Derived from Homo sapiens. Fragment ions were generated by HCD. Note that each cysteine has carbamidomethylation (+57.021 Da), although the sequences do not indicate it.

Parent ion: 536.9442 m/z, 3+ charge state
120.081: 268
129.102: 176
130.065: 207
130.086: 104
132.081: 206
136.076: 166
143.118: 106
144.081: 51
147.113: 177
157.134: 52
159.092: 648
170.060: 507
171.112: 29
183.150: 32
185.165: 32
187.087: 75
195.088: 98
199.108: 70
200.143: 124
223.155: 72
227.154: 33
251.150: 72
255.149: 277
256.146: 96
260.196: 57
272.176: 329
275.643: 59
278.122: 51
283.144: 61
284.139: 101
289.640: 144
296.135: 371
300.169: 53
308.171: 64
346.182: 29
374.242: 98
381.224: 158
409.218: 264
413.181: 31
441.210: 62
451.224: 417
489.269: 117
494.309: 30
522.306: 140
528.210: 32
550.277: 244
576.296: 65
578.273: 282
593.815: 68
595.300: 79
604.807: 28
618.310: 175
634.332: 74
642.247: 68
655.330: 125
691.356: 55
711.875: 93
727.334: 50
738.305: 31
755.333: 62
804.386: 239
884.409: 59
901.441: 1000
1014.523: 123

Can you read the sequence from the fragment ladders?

For the precursor at m/z 536.9442 in charge state 3+, the neutral mass is 1607.811 Da.

The y series is read from the C-terminus and starts from water plus a proton (19.018):
y1 147.113: +128.095 = K
y2 260.196: +113.083 = L/I
y3 374.242: +114.046 = N
y4 489.269: +115.027 = D
y5 618.310: +129.041 = E
y6 804.386: +186.076 = W
y7 901.441: +97.055 = P
y8 1014.523: +113.082 = L/I
Last y -> MH+ (whole peptide): 594.30 = a gap of unknown composition

b ions: N-terminus first, starting mass one proton (1.007):
b2 300.169: +299.162 = possibly L/I + W
b(n) 595.300: +295.131 = a gap of unknown composition

What the steps support is (299.162 Da)(295.131 Da)LPWEDNLK; they leave the rest open. Any L could be I.

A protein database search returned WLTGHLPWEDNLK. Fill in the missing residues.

Gap 299.162 -> WL (299.163)
Gap 295.131 -> TGH (295.128)
Calculated mass 1607.810 Da; observed 1607.811 Da.

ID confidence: 0.99
Ion assignments:
mz,ion
147.113,y1
260.196,y2
374.242,y3
489.269,y4
618.310,y5
804.386,y6
901.441,y7
451.224,y7(2+)
1014.523,y8
576.296,y9(2+)
604.807,y10(2+)
655.330,y11(2+)
711.875,y12(2+)
300.169,b2
595.300,b5
129.102,y1-18
130.086,y1-17
884.409,y7-17
272.176,a2
195.088,GH internal
223.155,HL-28 internal
251.150,HL internal
256.146,PW-28 internal
278.122,TGH-18 internal
284.139,PW internal
296.135,TGH internal
308.171,GHL internal
409.218,LTGH internal
413.181,PWE internal
528.210,PWED internal
755.333,PWEDNL internal
159.092,immonium W